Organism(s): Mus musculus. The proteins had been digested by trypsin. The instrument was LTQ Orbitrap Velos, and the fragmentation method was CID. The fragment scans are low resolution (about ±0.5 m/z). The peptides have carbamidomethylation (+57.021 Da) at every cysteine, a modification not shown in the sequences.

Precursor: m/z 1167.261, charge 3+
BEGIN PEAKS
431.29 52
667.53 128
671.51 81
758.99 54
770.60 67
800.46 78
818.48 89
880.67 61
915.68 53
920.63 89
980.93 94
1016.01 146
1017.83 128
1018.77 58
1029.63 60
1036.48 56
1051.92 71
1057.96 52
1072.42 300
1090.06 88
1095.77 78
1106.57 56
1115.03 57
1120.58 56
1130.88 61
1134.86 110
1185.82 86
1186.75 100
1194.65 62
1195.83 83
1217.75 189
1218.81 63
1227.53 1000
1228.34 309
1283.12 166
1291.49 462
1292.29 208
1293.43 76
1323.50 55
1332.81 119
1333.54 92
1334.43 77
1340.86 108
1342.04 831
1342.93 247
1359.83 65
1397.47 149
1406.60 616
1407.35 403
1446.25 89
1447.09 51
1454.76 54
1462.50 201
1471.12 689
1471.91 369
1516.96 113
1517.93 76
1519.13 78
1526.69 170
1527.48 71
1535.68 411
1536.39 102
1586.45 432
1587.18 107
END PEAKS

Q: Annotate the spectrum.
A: y21 2+ at 1227.53 | y23 2+ at 1342.04 | y25 2+ at 1471.12 | y24 2+ at 1406.60 | y22 2+ at 1291.49 | y26 2+ at 1535.68 | y19 2+ at 1072.42 | y10 at 1217.75 | y24-H2O 2+ at 1397.47 | y18 2+ at 1016.01 | y11 at 1332.81 | y13 at 1516.96 | b7 at 818.48 | b21 2+ at 1185.82 | b7-H2O at 800.46 | y13 isotope at 1517.93 | y10 isotope at 1218.81 | b10 at 1194.65 | y9 at 1130.88 | y7 at 880.67 | b9-H2O at 1029.63 | y13 2+ at 758.99 | y16 2+ at 915.68 | b4 at 431.29 | y27 3+ at 1057.96

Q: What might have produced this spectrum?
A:
- DTLTEEETQFYIAETVLAIDSIHQLGFIHR[Label:13C(6)15N(4)] (99%)

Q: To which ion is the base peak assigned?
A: You are looking at y21 2+ at m/z 1227.53, which corresponds to the last 21 residues (FYIAETVLAIDSIHQLGFIHR), charge 2+.

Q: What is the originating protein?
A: Serine/threonine-protein kinase 38 (Stk38, Q91VJ4), residues 182 to 211.

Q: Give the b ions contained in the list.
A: b4, b7, b10 and b21.